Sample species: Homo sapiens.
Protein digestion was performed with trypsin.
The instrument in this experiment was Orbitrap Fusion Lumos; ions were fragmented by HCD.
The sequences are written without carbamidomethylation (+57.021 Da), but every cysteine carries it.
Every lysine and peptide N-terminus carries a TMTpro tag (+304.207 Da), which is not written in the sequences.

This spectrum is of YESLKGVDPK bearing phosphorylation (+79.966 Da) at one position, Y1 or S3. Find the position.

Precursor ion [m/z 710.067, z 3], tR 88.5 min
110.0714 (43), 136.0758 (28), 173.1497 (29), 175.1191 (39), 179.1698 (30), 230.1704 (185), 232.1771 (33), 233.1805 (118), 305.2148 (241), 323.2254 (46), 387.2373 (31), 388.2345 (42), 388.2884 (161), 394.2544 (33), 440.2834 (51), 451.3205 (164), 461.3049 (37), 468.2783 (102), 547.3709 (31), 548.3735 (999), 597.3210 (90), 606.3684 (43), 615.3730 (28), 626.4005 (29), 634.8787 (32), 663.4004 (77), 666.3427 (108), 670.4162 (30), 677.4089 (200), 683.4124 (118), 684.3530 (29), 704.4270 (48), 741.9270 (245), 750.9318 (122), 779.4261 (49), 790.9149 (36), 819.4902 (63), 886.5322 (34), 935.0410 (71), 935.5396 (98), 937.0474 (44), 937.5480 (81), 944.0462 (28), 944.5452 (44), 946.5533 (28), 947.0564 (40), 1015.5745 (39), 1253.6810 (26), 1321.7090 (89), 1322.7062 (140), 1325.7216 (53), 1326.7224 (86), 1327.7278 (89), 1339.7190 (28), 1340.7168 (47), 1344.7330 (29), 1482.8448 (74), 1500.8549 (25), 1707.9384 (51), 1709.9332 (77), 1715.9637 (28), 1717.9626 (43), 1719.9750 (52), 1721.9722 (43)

Supporting ion data: b1 at 468.2783 and b2 at 597.3210. Fit: S3, not Y1. The modified site is S3, giving YES(+79.97)LKGVDPK.

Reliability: 99%
Explained peaks: {"136.08": "Imm-Y", "305.21": "whole tag", "440.28": "a1", "451.32": "y1", "468.28": "b1", "548.37": "y2", "597.32": "b2", "606.37": "b5-H3PO4(2+)", "626.40": "y6(2+)", "634.88": "b6-H3PO4(2+)", "663.40": "y3", "666.34": "b3-H3PO4", "677.41": "prec-H3PO4(3+)", "704.43": "internal-KGVD", "741.93": "b8-H3PO4(2+)", "779.43": "b4-H3PO4", "790.91": "b8(2+)", "819.49": "y5", "1482.84": "b8-H3PO4"}